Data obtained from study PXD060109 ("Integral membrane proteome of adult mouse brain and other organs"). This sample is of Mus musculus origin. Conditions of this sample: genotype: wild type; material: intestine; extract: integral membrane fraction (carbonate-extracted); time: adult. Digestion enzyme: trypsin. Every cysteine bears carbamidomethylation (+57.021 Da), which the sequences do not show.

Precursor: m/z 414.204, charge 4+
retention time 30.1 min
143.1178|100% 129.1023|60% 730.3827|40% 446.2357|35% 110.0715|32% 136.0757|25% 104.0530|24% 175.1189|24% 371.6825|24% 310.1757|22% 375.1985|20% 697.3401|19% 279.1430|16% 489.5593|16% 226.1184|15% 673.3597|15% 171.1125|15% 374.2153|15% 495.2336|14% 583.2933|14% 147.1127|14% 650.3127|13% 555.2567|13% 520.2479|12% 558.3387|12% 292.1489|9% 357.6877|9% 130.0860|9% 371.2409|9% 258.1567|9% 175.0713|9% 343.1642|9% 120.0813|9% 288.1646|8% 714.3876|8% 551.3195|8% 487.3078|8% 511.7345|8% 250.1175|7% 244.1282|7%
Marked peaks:
- y1 +R, 175.1189
- y3 +AE, 375.1985
- y4 +A, 446.2357
- y5 +H, 583.2933
- y5^2, 292.1489
- y6 +N, 697.3401
- y9^2 +NEV, 520.2479
- y13^3, 495.2336
- b2 +GL, 171.1125
- y9-NH3^2, 511.7345
- a2, 143.1178
- immonium H, 110.0715
Top candidate: GLDSNKNEVNHAAER (prob. 0.99)
PTMs: none
Formula: C66H108N24O26
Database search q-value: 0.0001
Source protein: Leucine-rich repeat-containing protein 1 (Lrrc1, Q80VQ1)
Protein's organism: Mus musculus
Order taken from the database: G1-L2, D3-K6, N7-V9, A13-E14